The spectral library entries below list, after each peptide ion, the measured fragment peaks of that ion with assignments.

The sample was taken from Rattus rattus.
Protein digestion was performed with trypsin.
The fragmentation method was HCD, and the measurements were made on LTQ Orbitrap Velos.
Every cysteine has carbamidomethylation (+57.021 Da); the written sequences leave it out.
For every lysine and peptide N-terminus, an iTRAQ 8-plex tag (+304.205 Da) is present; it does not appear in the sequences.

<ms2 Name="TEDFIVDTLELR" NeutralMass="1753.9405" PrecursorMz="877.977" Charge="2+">
<mass_to_charge>112.087 130.098 139.087 141.094 143.101 145.108 147.109 156.114 158.093 159.104 161.111 163.111 175.119 187.145 197.129 201.184 203.184 205.191 215.103 215.139 217.083 219.195 221.195 231.098 233.165 235.108 243.135 245.078 261.160 263.103 271.177 288.204 289.122 298.141 312.156 316.152 317.118 344.182 346.125 362.233 376.187 382.210 388.248 392.146 400.220 406.258 411.225 417.247 430.137 432.144 459.216 465.199 493.194 530.332 535.301 587.352 631.379 650.329 746.406 769.403 797.397 845.476 910.482 1105.628</mass_to_charge>
<I>67 51 59 86 86 79 83 138 310 61 65 55 885 181 67 458 223 132 55 248 72 122 53 74 101 63 126 78 76 99 263 999 85 91 115 99 61 132 274 134 75 100 269 83 54 112 55 66 68 191 69 98 91 84 119 130 867 646 94 112 354 100 158 109</I>
<label>"imm. R-NH3" "" "" "" "" "" "" "" "y1-NH3" "" "" "" "y1" "TL-CO internal" "TL-H2O internal" "" "" "" "VD internal" "TL internal" "DT internal" "" "" "" "FI-CO internal" "DF-CO internal" "LE internal" "ED internal" "FI internal" "DF internal" "y2-NH3" "y2" "" "VDT-H2O internal" "" "VDT internal" "" "TLE internal" "" "" "DFI internal" "" "" "EDF internal" "y3-NH3" "b1" "" "y3" "" "" "DTLE internal" "" "" "y4" "b2" "" "y5" "b3" "y6" "a4" "b4" "y7" "b5" "y9"</label>
</ms2>
Certainty: near certain, 99%